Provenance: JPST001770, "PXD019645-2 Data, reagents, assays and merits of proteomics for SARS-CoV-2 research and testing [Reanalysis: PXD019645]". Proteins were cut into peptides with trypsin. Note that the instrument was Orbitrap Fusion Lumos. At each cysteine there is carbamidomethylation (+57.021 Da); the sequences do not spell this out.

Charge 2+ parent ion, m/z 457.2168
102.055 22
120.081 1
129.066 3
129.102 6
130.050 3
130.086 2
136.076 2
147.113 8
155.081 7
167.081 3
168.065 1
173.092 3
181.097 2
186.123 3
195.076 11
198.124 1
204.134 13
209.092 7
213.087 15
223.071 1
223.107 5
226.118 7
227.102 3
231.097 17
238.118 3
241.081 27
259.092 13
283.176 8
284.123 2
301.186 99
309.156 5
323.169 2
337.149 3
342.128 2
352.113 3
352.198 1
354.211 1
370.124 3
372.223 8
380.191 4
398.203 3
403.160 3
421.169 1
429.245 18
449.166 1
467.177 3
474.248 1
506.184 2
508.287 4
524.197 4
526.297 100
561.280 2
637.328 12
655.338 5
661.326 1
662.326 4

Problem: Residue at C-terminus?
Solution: Lysine, K.

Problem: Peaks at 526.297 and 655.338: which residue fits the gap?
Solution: That is a gap of 129.041, so it matches glutamate (E) (residue mass 129.043).

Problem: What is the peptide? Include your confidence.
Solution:
#1 EEEPGAPGK (99%)

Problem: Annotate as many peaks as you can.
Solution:
102.055,a1
129.066,int GA
129.102,y1-H2O
130.086,y1-NH3
147.113,y1
155.081,int PG
186.123,y2-H2O
204.134,y2
209.092,int EP-H2O
226.118,int PGA
227.102,int EP
231.097,a2
241.081,b2-H2O
259.092,b2
283.176,y3-H2O
284.123,int EPG
301.186,y3
323.169,int PGAP
354.211,y4-H2O
370.124,b3-H2O
372.223,y4
380.191,int PGAPG
429.245,y5
467.177,b4-H2O
524.197,b5-H2O
526.297,y6
637.328,y7-H2O
655.338,y7